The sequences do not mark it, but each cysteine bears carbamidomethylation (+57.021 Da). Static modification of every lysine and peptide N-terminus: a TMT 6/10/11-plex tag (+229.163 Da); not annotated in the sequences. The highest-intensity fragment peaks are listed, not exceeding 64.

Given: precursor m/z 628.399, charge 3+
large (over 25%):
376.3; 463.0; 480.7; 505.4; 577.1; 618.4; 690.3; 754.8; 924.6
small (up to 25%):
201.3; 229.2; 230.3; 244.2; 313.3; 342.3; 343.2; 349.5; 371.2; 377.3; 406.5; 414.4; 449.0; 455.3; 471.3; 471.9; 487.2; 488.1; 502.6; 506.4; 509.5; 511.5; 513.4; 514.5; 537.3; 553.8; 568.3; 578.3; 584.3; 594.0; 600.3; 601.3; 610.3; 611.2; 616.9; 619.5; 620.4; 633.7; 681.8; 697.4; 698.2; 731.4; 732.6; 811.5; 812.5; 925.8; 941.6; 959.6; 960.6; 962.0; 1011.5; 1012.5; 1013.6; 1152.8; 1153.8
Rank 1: AIVIANLPMLLEK, almost certain, 99%
Monoisotopic mass: 1882.1731 Da; Matched intensity: 83%; Bond coverage: 10 of 12; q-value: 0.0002; Species: Paratrimastix pyriformis; Measured neutral mass: 1882.175 Da; Residues whose order the peaks leave open: A1-I2, I4-A5
Peaks accounted for:
y1 376.3
y1 M+1 377.3
b6++ 406.5
b2 414.4
b7++ 463.0
y6-H2O++ 471.3
y6++ 480.7
y2 505.4
y2 M+1 506.4
b8++ 511.5
b3 513.4
b3 M+1 514.5
b9++ 577.1
y3 618.4
y3 M+1 619.5
b10++ 633.7
b11++ 690.3
b5 697.4
y4 731.4
y4 M+1 732.6
b12++ 754.8
b6 811.5
b6 M+1 812.5
b7 924.6
b7 M+1 925.8
y6 959.6
y6 M+1 960.6
b9 1152.8

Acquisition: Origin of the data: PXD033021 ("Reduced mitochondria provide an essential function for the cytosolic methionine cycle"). In terms of species, the sample is from Paratrimastix pyriformis. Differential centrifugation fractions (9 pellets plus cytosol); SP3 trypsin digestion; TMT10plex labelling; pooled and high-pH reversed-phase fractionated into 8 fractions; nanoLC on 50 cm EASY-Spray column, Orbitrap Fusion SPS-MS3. Experimental condition: material: cells; tmt channels: differential centrifugation subcellular fractions (LOPIT). Proteins were cut into peptides with trypsin. Fragmentation: CID; instrument: Orbitrap Fusion. Fragment masses are of low resolution, good to about 0.5 m/z.